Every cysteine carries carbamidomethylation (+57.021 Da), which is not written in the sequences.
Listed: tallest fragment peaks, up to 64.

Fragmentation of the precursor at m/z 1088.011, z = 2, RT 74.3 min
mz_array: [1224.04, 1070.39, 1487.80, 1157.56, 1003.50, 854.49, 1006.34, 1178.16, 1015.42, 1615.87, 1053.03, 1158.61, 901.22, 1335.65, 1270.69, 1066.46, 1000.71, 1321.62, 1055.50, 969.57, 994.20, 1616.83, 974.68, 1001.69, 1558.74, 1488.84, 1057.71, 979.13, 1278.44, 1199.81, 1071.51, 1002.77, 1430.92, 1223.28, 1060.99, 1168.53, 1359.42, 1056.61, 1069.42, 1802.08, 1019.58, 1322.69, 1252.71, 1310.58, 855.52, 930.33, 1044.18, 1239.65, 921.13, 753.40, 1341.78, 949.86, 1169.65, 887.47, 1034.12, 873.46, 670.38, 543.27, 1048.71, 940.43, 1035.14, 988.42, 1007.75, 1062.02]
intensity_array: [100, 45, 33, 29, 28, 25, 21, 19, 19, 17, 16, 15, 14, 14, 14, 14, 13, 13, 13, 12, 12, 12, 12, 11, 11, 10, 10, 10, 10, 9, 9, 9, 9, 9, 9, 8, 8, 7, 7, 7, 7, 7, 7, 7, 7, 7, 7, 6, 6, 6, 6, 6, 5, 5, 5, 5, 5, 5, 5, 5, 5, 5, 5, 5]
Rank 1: GIGFGQGAGCLSTDTGEHLGLQ
Estimated confidence: 99%
Could also be: none
Modified residues: only the fixed ones
Theoretical neutral mass: 2174.0062 Da
Cleavages seen: 12 of 21
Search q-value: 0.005
Source protein: Cysteine and glycine-rich protein 3 (Csrp3, P50462)
Residues: 70-91
Termini: one end was not made by the enzyme
Order not fixed by the main ion series: G1-G3, G5-Q6, G9-C10, G16-H18, L19-Q22
Interpreted peaks: 543.27 [b6-NH3] | 670.38 [b8-H2O] | 753.40 [y7] | 854.49 [y8] | 855.52 [y8 13C] | 873.46 [b18 2+] | 887.47 [b10-H2O] | 901.22 [y18 2+] | 969.57 [y9] | 974.68 [y19 2+] | 994.20 [y20-H2O 2+] | 1070.39 [y10] | 1071.51 [y10 13C] | 1157.56 [y11] | 1158.61 [y11 13C] | 1252.71 [y12-H2O] | 1270.69 [y12] | 1321.62 [b14] | 1322.69 [b14 13C] | 1487.80 [y14] | 1488.84 [y14 13C] | 1558.74 [y15] | 1615.87 [y16] | 1616.83 [y16 13C]

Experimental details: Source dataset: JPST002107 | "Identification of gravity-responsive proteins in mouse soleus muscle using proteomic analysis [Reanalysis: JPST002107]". The sample analysed here came from Mus musculus. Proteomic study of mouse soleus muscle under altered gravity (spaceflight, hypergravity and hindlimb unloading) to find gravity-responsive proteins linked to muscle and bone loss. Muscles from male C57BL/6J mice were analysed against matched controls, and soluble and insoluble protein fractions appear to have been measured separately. Digestion of the proteins employed trypsin. Acquisition: CID on LTQ Orbitrap Elite. Fragment masses are of low resolution, good to about 0.5 m/z.